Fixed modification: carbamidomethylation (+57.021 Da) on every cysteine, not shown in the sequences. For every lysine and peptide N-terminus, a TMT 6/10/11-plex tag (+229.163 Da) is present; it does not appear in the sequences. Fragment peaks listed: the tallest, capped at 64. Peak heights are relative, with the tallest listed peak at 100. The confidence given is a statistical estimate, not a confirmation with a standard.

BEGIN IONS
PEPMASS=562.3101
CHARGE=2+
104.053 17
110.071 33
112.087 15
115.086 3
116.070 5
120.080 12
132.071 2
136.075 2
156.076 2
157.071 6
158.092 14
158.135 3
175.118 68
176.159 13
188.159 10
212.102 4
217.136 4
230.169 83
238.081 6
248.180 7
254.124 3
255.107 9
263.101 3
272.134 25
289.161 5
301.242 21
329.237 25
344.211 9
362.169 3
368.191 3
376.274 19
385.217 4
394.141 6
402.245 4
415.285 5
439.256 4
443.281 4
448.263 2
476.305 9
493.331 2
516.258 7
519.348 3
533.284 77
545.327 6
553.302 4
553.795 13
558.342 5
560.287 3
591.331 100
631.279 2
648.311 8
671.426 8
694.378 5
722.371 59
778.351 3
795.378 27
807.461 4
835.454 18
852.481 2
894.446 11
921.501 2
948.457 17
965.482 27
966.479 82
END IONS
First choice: VFDMINR 0.99
Precursor error: -0.2 ppm | Share of listed intensity explained: 66% | From protein: RNA helicase (NEMVEDRAFT_v1g236625, A7RTJ5) | Residues: 168-174 | Residues whose order the peaks leave open: none
Fragment annotation: 104.053 [imm(M)] | 112.087 [imm(R-NH3)] | 120.080 [imm(F)] | 158.092 [y1-NH3] | 175.118 [y1] | 230.169 [intact tag] | 263.101 [FD internal] | 272.134 [y2-NH3] | 289.161 [y2] | 301.242 [a1] | 329.237 [b1] | 385.217 [y3-NH3] | 394.141 [FDM internal] | 402.245 [y3] | 476.305 [b2] | 516.258 [y4-NH3] | 533.284 [y4] | 553.302 [precursor-H2O^2] | 553.795 [precursor-NH3^2] | 591.331 [b3] | 631.279 [y5-NH3] | 648.311 [y5] | 694.378 [a4] | 722.371 [b4] | 778.351 [y6-NH3] | 795.378 [y6] | 807.461 [a5] | 835.454 [b5]

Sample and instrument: The material is from Nematostella vectensis. Sample details: material: decellularized mesoglea (extracellular matrix). The proteins underwent trypsin digestion. Measurements were performed with Q Exactive as the instrument.